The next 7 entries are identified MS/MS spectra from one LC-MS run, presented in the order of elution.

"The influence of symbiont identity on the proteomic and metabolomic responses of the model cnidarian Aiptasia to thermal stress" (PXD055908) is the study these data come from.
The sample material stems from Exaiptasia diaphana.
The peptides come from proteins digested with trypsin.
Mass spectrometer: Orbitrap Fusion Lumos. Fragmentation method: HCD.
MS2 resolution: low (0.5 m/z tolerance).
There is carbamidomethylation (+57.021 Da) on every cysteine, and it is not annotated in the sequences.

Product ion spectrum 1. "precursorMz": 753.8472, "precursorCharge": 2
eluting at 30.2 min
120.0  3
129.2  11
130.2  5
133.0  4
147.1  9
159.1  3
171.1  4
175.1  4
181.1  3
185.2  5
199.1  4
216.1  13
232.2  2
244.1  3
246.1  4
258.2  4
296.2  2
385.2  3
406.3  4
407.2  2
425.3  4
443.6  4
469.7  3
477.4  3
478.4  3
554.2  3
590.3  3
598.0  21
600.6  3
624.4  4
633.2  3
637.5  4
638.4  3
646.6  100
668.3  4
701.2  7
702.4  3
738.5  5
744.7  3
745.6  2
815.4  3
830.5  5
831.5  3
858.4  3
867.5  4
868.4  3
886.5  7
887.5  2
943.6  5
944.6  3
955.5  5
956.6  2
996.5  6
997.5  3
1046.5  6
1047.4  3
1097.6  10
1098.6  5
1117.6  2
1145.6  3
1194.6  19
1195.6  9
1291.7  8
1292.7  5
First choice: TNPPTEENFACVK
Est. probability: 0.99
What each peak is: [(646.6, "y11(2+)"), (598.0, "y10(2+)"), (1194.6, "y10"), (216.1, "b2"), (129.2, "y1-H2O"), (1097.6, "y9"), (147.1, "y1"), (1195.6, "y10 13C"), (1291.7, "y11"), (996.5, "y8"), (1098.6, "y9 13C"), (1292.7, "y11 13C"), (738.5, "y6"), (246.1, "y2"), (867.5, "y7"), (406.3, "y3"), (199.1, "b2-NH3"), (624.4, "y5"), (477.4, "y4"), (120.0, "imm F"), (997.5, "y8 13C"), (296.2, "b3-NH3")]

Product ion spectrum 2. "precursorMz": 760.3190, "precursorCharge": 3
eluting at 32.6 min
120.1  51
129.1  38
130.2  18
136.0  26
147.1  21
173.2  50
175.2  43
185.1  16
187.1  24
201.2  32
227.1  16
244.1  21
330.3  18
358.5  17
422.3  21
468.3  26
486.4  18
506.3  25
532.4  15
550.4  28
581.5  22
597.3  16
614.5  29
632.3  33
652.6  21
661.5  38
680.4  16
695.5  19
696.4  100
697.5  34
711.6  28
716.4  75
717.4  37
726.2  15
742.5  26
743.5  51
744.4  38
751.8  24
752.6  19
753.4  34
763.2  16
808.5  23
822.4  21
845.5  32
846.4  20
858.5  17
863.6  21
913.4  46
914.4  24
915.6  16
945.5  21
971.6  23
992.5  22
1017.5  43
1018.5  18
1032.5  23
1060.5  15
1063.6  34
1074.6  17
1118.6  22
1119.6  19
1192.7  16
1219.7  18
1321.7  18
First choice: SRSSYDGCFTTGDEPICGNR
Est. probability: 0.99
What each peak is: [(696.4, "b6"), (716.4, "y6"), (120.1, "imm F"), (913.4, "b8"), (175.2, "y1"), (1017.5, "y9"), (717.4, "y6 13C"), (697.5, "b6 13C"), (753.4, "b7"), (845.5, "y7"), (136.0, "imm Y"), (506.3, "y4"), (914.4, "b8 13C"), (1032.5, "a9"), (1118.6, "y10"), (581.5, "b10(2+) or b5"), (244.1, "b2"), (846.4, "y7 13C"), (1119.6, "y10 13C"), (1219.7, "y11"), (1060.5, "b9")]

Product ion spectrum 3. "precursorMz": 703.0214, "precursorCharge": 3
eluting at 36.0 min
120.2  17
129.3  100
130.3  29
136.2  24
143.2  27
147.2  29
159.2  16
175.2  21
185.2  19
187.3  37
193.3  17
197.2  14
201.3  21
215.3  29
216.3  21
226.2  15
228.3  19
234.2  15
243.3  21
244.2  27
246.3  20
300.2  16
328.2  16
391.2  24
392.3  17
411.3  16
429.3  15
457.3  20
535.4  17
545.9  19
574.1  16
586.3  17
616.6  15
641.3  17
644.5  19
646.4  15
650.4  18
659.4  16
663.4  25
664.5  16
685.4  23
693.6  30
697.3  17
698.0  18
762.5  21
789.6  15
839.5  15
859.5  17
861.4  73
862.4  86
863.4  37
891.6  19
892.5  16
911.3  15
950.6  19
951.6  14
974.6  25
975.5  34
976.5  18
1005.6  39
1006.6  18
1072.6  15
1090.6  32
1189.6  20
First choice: ASQDKESDLKNEVQSLTSK
Est. probability: 0.99
What each peak is: [(129.3, "y1-H2O"), (861.4, "b8"), (1005.6, "y9"), (147.2, "y1"), (663.4, "y6"), (974.6, "b9"), (762.5, "y7"), (891.6, "y8"), (1006.6, "y9 13C"), (697.3, "precursor-H2O(3+)"), (641.3, "b6-H2O"), (535.4, "y5"), (659.4, "b6"), (159.2, "b2"), (646.4, "y6-NH3"), (789.6, "y14(2+)"), (234.2, "y2"), (911.3, "y16(2+)")]

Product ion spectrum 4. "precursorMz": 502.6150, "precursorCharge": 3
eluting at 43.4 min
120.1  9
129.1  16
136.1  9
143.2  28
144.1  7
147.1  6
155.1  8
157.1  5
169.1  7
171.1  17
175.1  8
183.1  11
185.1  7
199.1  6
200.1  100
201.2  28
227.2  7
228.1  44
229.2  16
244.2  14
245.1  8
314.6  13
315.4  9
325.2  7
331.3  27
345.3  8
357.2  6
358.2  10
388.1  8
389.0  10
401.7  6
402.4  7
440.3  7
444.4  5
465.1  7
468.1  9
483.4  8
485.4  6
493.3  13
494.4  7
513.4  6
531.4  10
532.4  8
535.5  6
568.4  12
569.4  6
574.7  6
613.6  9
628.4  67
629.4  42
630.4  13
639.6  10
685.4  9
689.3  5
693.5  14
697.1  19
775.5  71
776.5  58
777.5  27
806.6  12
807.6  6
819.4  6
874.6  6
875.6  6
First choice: LDETLKLYQLNR
Est. probability: 0.90
What each peak is: [(697.1, "y11(2+)"), (693.5, "y5"), (806.6, "y6"), (639.6, "y10(2+)"), (358.2, "b3"), (468.1, "y7(2+)"), (136.1, "imm Y"), (175.1, "y1"), (402.4, "y3"), (513.4, "y4-NH3"), (807.6, "y6 13C"), (157.1, "y1-H2O")]

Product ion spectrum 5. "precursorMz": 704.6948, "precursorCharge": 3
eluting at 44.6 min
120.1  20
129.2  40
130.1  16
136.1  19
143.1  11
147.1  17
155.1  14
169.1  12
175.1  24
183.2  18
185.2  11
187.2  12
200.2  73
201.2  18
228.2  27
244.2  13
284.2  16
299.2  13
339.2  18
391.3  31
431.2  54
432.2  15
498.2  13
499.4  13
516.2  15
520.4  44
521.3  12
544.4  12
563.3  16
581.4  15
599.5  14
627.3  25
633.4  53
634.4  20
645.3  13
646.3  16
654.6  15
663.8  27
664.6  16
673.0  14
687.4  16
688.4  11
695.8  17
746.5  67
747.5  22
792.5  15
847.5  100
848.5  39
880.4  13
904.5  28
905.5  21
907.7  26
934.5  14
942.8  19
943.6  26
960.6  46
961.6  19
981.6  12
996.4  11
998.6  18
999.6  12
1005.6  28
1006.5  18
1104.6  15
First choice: NLATEDVQHVTPTQGFNIK
Est. probability: 0.99
What each peak is: [(200.2, "a2"), (129.2, "y1-H2O"), (904.5, "y8"), (1005.6, "y9"), (228.2, "b2"), (907.7, "y16(2+)"), (627.3, "b6-NH3"), (905.5, "y8 13C"), (120.1, "imm F"), (1006.5, "y9 13C"), (147.1, "y1"), (792.5, "y14(2+)"), (1104.6, "y10"), (299.2, "b3")]

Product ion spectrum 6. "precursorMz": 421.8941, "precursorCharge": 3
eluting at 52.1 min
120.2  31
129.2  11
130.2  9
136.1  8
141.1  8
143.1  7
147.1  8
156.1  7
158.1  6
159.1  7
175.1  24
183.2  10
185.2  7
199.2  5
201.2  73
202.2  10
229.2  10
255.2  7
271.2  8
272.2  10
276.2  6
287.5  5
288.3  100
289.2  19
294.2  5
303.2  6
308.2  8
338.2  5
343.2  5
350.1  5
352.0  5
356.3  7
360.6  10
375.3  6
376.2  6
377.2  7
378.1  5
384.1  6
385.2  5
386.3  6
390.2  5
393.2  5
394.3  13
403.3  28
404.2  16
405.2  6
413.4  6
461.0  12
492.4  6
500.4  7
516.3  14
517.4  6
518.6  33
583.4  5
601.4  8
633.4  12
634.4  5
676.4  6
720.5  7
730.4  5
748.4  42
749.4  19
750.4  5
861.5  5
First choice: DLDRTFLDLR
Est. probability: 0.99
What each peak is: [(288.3, "y2"), (201.2, "a2"), (748.4, "b6"), (518.6, "y8(2+)"), (120.2, "imm F"), (403.3, "y3"), (175.1, "y1"), (749.4, "b6 13C"), (516.3, "y4"), (461.0, "y7(2+)"), (229.2, "b2"), (601.4, "b5"), (500.4, "b4"), (386.3, "y3-NH3"), (517.4, "y4 13C"), (158.1, "y1-NH3"), (730.4, "b6-H2O"), (861.5, "b7"), (583.4, "b5-H2O")]

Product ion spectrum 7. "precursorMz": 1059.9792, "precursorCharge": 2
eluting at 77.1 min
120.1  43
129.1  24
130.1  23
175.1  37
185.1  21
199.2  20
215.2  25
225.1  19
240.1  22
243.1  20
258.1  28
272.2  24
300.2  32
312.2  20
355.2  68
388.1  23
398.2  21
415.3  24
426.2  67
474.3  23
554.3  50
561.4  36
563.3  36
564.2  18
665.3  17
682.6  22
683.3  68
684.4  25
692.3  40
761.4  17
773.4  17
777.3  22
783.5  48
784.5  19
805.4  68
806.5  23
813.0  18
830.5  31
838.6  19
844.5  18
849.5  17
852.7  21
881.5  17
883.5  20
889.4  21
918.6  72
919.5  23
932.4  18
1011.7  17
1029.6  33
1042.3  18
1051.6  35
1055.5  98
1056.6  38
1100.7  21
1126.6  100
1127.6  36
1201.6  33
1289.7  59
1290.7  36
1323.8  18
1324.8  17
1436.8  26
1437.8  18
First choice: (pyro)-QQDAQEFYAHLLECIDR
Est. probability: 0.99
What each peak is: [(1126.6, "y9"), (1055.5, "y8"), (918.6, "y7"), (355.2, "b3"), (805.4, "y6"), (683.3, "b6"), (426.2, "b4"), (1289.7, "y10"), (554.3, "b5"), (783.5, "y12(2+)"), (120.1, "imm F"), (692.3, "y5"), (1056.6, "y8 13C"), (175.1, "y1"), (1127.6, "y9 13C"), (1290.7, "y10 13C"), (563.3, "y4"), (1201.6, "b10"), (830.5, "b7"), (1436.8, "y11"), (684.4, "b6 13C"), (272.2, "y2-H2O"), (919.5, "y7 13C"), (806.5, "y6 13C"), (240.1, "b2"), (398.2, "a4"), (838.6, "y13-H2O(2+)"), (1437.8, "y11 13C"), (564.2, "y4 13C"), (665.3, "b6-H2O")]